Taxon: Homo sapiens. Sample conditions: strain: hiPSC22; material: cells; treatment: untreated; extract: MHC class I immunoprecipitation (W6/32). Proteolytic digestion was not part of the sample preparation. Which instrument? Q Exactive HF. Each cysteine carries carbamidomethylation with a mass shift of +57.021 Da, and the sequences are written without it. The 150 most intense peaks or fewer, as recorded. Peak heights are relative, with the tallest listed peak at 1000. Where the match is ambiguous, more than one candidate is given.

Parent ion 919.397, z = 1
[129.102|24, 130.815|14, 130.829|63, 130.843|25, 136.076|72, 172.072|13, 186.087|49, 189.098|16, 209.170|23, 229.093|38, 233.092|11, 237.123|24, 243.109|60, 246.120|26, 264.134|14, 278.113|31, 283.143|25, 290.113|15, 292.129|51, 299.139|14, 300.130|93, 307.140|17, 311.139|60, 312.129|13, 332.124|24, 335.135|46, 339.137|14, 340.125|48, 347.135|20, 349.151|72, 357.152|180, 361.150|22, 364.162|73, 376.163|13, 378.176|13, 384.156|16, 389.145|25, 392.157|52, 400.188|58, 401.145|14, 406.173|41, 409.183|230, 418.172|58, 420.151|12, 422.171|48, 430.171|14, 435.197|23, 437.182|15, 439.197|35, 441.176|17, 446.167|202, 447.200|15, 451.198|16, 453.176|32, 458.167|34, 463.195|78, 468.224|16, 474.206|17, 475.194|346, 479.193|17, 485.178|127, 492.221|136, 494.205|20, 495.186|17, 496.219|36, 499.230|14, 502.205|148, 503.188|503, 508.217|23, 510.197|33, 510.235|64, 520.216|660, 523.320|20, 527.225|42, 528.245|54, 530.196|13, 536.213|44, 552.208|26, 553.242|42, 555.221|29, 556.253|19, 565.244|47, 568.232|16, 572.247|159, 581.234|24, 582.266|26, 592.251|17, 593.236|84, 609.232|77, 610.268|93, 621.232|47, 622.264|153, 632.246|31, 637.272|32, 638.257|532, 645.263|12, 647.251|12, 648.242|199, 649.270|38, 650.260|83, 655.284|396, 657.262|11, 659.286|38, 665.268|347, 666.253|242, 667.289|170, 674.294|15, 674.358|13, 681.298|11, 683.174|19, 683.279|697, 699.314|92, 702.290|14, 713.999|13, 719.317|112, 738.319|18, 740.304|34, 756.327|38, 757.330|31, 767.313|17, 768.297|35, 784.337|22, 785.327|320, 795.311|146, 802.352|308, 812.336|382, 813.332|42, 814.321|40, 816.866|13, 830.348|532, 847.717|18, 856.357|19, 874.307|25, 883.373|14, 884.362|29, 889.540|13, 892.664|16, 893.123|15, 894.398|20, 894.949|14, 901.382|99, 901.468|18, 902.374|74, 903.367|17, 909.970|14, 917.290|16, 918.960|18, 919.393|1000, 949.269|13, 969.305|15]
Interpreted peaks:
919.393	precursor
683.279	b7
520.216	b6
830.348	b8
503.188	b6-NH3
655.284	a7
812.336	b8-H2O
665.268	b7-H2O
802.352	a8
666.253	b7-NH3
502.205	b6-H2O
492.221	a6
901.382	precursor-H2O
300.130	internal-GGGQ
699.314	y7
364.162	a5
349.151	internal-GQY
136.076	immonium Y
510.235	y4-H2O
243.109	internal-GGQ
400.188	y3
528.245	y4
392.157	b5
335.135	b4
406.173	internal-GGQY
229.093	internal-GGGG
756.327	y8
496.219	internal-GQYF
439.197	internal-QYF
757.330	y8 isotope
278.113	b3
237.123	y2
307.140	a4
172.072	internal-GGG
Call: YGGGGQYFA - almost certain
Modifications: none
Molecular formula: C43H54N10O13
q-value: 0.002
Precursor neutral mass: 918.390 Da